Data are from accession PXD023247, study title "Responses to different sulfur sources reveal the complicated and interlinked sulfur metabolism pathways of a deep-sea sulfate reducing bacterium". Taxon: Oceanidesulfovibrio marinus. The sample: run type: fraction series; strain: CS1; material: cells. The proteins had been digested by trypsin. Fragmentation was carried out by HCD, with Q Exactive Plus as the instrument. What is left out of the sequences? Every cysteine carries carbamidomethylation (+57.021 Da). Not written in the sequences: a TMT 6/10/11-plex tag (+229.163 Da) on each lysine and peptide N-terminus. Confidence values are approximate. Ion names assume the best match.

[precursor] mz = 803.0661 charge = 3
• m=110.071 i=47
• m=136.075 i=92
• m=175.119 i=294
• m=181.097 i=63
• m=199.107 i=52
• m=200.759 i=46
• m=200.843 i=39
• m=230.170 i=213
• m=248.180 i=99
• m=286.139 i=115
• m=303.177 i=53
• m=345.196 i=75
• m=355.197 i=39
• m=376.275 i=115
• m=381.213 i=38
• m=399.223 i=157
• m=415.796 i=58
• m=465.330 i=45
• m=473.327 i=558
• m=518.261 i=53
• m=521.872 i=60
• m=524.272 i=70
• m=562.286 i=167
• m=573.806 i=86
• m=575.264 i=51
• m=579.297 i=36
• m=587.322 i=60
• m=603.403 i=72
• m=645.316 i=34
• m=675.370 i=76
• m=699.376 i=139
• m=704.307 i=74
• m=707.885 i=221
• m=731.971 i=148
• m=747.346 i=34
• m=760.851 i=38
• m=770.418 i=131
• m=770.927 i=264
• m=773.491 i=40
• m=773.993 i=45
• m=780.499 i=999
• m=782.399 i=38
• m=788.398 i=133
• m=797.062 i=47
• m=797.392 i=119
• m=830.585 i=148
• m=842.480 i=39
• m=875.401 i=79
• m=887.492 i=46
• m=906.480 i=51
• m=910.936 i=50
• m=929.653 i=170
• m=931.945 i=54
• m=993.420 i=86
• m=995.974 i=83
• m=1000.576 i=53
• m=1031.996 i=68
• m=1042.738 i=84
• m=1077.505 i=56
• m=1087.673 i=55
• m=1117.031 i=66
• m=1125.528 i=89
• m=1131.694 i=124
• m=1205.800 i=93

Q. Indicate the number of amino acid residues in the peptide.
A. It has 17 residues.

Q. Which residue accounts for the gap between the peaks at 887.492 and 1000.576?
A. With a residue mass of 113.084, leucine or isoleucine (L/I) matches the gap of 113.084.

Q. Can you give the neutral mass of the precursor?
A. The calculation (m/z − 1.00728) × 3 returns 2406.176 Da.

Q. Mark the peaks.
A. 175.12 = y1, 230.17 = tag ion, 345.20 = b1, 575.26 = b7^2, 587.32 = b3, 699.38 = y11-NH3^2, 704.31 = b9^2, 707.89 = y11^2, 747.35 = b4, 760.85 = b10^2, 797.06 = prec-H2O^3, 797.39 = prec-NH3^3, 875.40 = b12^2, 887.49 = y7, 910.94 = y14^2, 931.95 = b13^2, 993.42 = b6, 995.97 = b14^2, 1000.58 = y8, 1032.00 = y16^2, 1117.03 = b16^2

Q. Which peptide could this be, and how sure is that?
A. DIECMDREELTQLQLER
Conf.: 99%

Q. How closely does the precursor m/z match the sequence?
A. Error +1.8 ppm vs. calculated m/z 803.0647.